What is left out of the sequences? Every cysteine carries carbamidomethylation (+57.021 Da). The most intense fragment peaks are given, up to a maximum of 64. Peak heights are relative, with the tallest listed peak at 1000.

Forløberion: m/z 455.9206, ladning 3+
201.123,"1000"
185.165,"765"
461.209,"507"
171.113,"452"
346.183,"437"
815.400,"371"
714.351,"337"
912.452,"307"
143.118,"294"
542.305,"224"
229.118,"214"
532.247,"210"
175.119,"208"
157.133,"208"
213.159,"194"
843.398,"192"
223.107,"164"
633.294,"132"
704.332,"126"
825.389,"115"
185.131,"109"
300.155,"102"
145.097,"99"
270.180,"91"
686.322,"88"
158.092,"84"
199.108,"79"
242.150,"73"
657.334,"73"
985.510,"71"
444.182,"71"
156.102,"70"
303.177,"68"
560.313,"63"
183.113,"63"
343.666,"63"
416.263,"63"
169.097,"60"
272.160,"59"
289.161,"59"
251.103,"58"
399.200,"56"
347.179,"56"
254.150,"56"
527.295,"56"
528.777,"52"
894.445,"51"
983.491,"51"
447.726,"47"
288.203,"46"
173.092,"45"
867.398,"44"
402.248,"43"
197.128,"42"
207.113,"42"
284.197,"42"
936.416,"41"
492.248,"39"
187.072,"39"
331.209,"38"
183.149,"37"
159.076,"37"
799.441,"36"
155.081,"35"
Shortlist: {"VIGIAPTGD[Dehydrated]GTAGVR": 0.45, "VIGIAPTGDGT[Dehydrated]AGVR": 0.40}
Too few site-determining ions to place the modification firmly.
Taxon: Cupriavidus metallidurans
Fragment ions (best match):
- a(2), 185.17
- y(9), 815.40
- y(8), 714.35
- y(10), 912.45
- y(6)-H2O, 542.31
- y(1), 175.12
- b(2), 213.16
- b(3), 270.18
- y(1)-NH3, 158.09
- internal-GIA, 242.15
- y(7), 657.33
- y(6), 560.31
- y(9)-H2O++, 399.20
- y(10)-H2O, 894.45
- y(11), 983.49
- y(10)-H2O++, 447.73
- y(4), 402.25
- internal-IGI, 284.20
- y(11)++, 492.25
- y(3), 331.21

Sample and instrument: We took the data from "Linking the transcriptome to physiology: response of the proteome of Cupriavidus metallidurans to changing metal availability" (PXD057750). Source species: Cupriavidus metallidurans CH34. Cupriavidus metallidurans CH34 and its plasmid-free derivative AE104 were challenged with a toxic metal mix or starved of metals with EDTA and compared with untreated controls. Label-free bottom-up proteomics measured the proteome changes after 3 hours (1.5 cell duplications), in soluble and membrane fractions. Recorded for this sample: medium: Tris-buffered mineral salt medium with sodium gluconate. Proteolysis: trypsin. Instrument: Orbitrap Exploris 480, HCD.